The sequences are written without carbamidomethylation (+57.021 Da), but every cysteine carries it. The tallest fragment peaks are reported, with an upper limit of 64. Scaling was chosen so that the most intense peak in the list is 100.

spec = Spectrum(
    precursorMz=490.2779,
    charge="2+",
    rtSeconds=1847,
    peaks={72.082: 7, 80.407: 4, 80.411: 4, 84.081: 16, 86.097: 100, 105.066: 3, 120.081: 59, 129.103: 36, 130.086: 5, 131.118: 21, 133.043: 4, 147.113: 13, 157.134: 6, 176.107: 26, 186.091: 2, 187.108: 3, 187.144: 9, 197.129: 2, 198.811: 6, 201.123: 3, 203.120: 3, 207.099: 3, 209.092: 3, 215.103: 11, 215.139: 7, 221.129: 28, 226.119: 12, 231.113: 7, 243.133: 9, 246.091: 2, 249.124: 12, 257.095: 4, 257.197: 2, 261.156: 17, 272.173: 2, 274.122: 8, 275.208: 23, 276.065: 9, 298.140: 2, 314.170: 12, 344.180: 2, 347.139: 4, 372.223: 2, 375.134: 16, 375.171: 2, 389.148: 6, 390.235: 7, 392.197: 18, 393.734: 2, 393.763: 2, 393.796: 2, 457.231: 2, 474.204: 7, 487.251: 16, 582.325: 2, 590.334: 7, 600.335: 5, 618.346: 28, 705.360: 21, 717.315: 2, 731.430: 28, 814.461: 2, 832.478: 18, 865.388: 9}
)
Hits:
#1 FTIEVDKK, probability 99%
PTMs: none
Chemical formula: C45H74N10O14
Matched intensity: 62%
From protein: DNA gyrase subunit A (gyrA, A0A0B7GWI4)
Location: 250-257
Precursor neutral mass: 978.541 Da
Order not shown by the fragments: E4-V5
Fragment annotation: y1 = 147.113, y2 = 275.208, y3 = 390.235, y5 = 618.346, y6 = 731.430, y7 = 832.478, b2 = 249.124, y1-H2O = 129.103, y1-NH3 = 130.086, y2-H2O = 257.197, y3-H2O = 372.223, y5-H2O = 600.335, y7-H2O = 814.461, b2-H2O = 231.113, a2 = 221.129, internal VD-CO = 187.108, internal TI-CO = 187.144, internal TI-H2O = 197.129, internal VD = 215.103, internal TI = 215.139, internal IE = 243.133, internal TIE = 344.180, internal IEVD = 457.231, immonium V = 72.082, immonium K-NH3 = 84.081, immonium L/I = 86.097, immonium F = 120.081
Probably co-isolated: LCDVVMNK [z=2] - y2 = 261.156, b2 = 274.122, b3 = 389.148, y3 = 392.197, y5 = 590.334, y6 = 705.360, y7 = 865.388

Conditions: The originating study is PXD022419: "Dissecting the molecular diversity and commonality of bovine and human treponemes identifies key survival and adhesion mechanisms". Digestion enzyme: trypsin. What were the spectra measured on? Q Exactive.